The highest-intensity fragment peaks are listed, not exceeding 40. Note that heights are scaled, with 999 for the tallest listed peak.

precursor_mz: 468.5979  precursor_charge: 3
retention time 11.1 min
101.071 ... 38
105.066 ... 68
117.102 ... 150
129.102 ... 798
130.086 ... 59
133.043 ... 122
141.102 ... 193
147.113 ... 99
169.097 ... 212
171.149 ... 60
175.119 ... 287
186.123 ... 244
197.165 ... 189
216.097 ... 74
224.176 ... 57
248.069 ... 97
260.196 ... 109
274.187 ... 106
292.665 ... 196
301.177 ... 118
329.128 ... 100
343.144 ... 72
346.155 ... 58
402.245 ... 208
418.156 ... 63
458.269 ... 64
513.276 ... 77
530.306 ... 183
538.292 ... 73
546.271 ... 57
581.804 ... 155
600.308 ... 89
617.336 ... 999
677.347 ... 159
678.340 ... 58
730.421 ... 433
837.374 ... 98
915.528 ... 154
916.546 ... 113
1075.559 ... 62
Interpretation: KLSC[Carbamidomethyl]K[Carbamidomethyl]ISQQVR (medium)
Observed mass: 1402.772 Da
Assigned peaks:
101.071 ... 38 Imm-Q
105.066 ... 68 ?
117.102 ... 150 ?
129.102 ... 798 ?
130.086 ... 59 ?
133.043 ... 122 Imm-C(cam)
141.102 ... 193 ?
147.113 ... 99 ?
169.097 ... 212 ?
171.149 ... 60 ?
175.119 ... 287 y1
186.123 ... 244 ?
197.165 ... 189 ?
216.097 ... 74 internal SQ
224.176 ... 57 b2-H2O
248.069 ... 97 internal SC[Carbamidomethyl]
260.196 ... 109 ?
274.187 ... 106 y2
292.665 ... 196 ?
301.177 ... 118 ?
329.128 ... 100 ?
343.144 ... 72 ?
346.155 ... 58 internal C[Carbamidomethyl]K[Carbamidomethyl]
402.245 ... 208 y3
418.156 ... 63 ?
458.269 ... 64 y7^2
513.276 ... 77 y4-NH3
530.306 ... 183 y4
538.292 ... 73 y8^2
546.271 ... 57 internal LSC[Carbamidomethyl]K[Carbamidomethyl]
581.804 ... 155 y9^2
600.308 ... 89 y5-NH3
617.336 ... 999 y5
677.347 ... 159 ?
678.340 ... 58 ?
730.421 ... 433 y6
837.374 ... 98 ?
915.528 ... 154 y7
916.546 ... 113 ?
1075.559 ... 62 y8

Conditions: Sample source (organism): Mus musculus. Protein cleavage by trypsin. Instrument: Q Exactive HF (fragmentation by HCD).